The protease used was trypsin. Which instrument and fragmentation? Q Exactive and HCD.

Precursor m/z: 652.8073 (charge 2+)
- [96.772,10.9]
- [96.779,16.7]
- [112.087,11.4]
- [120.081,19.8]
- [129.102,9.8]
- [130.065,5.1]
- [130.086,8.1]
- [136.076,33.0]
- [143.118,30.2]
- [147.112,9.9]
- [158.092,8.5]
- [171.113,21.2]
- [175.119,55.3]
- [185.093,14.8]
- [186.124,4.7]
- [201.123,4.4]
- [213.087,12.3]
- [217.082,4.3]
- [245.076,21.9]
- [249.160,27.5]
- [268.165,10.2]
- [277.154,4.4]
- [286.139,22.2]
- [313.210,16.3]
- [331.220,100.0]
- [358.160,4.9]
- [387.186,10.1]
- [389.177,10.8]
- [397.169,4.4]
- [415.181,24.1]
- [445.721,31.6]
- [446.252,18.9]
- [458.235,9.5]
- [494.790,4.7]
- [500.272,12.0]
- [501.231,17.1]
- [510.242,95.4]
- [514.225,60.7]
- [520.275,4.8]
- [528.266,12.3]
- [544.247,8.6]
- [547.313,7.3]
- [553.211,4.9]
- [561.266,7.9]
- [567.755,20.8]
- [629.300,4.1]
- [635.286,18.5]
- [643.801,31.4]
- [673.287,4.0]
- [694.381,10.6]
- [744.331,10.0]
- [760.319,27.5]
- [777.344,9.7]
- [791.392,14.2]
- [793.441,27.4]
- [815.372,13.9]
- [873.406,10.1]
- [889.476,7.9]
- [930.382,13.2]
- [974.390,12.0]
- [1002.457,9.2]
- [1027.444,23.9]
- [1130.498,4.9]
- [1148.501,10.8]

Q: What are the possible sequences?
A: GLDELSEDDRR
Probability correct: 0.99

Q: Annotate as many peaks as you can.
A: {"y(1)": 175.119, "y(2)": 331.220, "y(3)": 446.252, "y(4)": 561.266, "y(6)": 777.344, "y(6)(2+)": 389.177, "y(7)(2+)": 445.721, "y(8)(2+)": 510.242, "y(9)(2+)": 567.755, "b(2)": 171.113, "b(3)": 286.139, "b(4)": 415.181, "b(5)": 528.266, "b(7)": 744.331, "b(9)": 974.390, "b(10)": 1130.498, "y(1)-NH3": 158.092, "y(2)-H2O": 313.210, "y(4)-NH3": 544.247, "y(5)-NH3": 673.287, "y(6)-NH3": 760.319, "y(7)-NH3": 873.406, "y(8)-NH3": 1002.457, "y(8)-H2O(2+)": 501.231, "b(4)-H2O": 397.169, "a(2)": 143.118, "a(4)": 387.186, "a(5)": 500.272, "precursor-H2O(2+)": 643.801, "internal LS": 201.123, "internal SE": 217.082, "internal DE": 245.076, "internal LDE": 358.160, "imm R-NH3": 112.087}

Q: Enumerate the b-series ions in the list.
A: b2, b3, b4, b5, b7, b9 and b10.

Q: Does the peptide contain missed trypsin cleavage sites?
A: 1 missed: after R10.

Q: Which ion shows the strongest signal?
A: m/z 331.220: y(2), the last 2 residues (RR), charge 1+.